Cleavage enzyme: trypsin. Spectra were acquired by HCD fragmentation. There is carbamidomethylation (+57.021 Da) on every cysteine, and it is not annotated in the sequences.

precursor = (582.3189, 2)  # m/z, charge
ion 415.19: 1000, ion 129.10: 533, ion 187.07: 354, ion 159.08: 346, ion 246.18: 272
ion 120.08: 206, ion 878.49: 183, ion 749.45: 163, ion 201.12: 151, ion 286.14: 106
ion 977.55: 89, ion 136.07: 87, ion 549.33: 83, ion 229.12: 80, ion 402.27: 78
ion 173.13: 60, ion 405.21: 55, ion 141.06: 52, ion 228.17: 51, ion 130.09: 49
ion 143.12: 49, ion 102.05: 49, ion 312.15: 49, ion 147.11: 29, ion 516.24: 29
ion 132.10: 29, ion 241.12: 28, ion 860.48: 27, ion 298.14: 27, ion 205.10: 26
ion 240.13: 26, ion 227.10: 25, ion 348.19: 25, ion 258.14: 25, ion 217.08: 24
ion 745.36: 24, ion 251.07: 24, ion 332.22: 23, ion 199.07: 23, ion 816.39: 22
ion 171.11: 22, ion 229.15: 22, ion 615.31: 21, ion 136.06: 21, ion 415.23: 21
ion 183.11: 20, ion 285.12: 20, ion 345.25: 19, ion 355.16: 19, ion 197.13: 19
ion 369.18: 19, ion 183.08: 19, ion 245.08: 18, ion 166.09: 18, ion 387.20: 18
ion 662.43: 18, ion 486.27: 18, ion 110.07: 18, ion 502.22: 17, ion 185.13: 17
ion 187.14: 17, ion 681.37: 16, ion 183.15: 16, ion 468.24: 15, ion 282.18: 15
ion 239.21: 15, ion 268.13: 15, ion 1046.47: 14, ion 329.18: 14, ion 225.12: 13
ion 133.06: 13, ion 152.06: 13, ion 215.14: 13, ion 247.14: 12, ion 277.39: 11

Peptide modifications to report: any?
No, nothing to report.

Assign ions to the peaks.
mz,ion
415.19,b4
187.07,b2
159.08,a2
246.18,y2
120.08,immonium F
878.49,y8
749.45,y7
201.12,int SI
286.14,b3
977.55,y9
549.33,y5
229.12,int VE
402.27,y4
173.13,int SI-CO
405.21,int SIFG
228.17,y2-H2O
143.12,int AV-CO
102.05,immonium E
860.48,y8-H2O
205.10,int FG
348.19,int SIF
258.14,a3
217.08,int ES
199.07,int ES-H2O
171.11,int AV
229.15,y2-NH3
183.11,int SI-H2O
345.25,y3
662.43,y6
502.22,b5
268.13,b3-H2O

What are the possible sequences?
DAVESIFGVKV [99%]

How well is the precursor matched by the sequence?
The m/z calculates to 582.3190, so the error is -0.1 ppm.